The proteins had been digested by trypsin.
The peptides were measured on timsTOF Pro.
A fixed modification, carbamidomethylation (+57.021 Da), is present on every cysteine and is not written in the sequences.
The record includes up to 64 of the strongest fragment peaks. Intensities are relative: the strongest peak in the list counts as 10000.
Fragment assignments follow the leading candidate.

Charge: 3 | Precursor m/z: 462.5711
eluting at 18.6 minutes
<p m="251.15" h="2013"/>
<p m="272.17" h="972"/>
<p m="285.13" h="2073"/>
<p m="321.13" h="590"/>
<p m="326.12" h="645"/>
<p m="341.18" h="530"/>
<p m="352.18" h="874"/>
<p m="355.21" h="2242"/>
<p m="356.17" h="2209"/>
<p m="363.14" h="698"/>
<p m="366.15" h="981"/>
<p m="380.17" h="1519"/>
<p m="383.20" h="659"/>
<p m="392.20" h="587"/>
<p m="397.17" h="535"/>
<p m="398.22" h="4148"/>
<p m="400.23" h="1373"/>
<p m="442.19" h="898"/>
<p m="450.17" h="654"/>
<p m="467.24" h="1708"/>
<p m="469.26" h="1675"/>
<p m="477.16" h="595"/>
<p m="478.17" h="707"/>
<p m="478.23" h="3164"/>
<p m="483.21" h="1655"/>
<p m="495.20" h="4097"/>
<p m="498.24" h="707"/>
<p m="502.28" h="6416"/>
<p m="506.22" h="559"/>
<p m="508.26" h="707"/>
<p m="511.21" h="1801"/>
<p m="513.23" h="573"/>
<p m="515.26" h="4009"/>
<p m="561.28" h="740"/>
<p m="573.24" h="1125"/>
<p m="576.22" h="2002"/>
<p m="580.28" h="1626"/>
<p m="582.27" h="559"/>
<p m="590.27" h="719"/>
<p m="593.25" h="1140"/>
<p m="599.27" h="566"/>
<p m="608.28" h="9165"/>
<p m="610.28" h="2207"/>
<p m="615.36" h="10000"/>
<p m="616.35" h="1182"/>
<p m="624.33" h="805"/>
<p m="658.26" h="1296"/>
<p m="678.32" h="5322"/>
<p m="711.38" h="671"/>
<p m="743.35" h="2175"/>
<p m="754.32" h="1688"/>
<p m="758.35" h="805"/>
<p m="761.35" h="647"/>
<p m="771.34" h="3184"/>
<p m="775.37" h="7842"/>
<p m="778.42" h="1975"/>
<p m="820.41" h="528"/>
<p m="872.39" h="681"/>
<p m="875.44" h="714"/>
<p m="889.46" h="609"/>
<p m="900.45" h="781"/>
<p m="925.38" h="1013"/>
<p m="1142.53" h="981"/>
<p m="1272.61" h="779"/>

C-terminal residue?
Lysine, i.e. K.

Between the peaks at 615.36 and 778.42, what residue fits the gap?
Difference 163.06, in line with tyrosine (Y) (residue mass 163.06).

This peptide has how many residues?
Number of residues: 12.

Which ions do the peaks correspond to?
[(355.21, "y3+ +HAK"), (502.28, "y4+ +F"), (615.36, "y5+ +L"), (778.42, "y6+ +Y"), (1272.61, "y11+"), (251.15, "b2+ +LH"), (608.28, "b6+"), (771.34, "b7+ +Y"), (889.46, "y7-H2O+"), (590.27, "b6-H2O+"), (754.32, "b7-NH3+"), (743.35, "a7+"), (356.17, "int FHA"), (366.15, "int HGGN"), (398.22, "int LFH"), (469.26, "int LFHA"), (561.28, "int YLFH")]

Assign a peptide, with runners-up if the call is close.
{"LHGGNEYLFHAK": "99%"}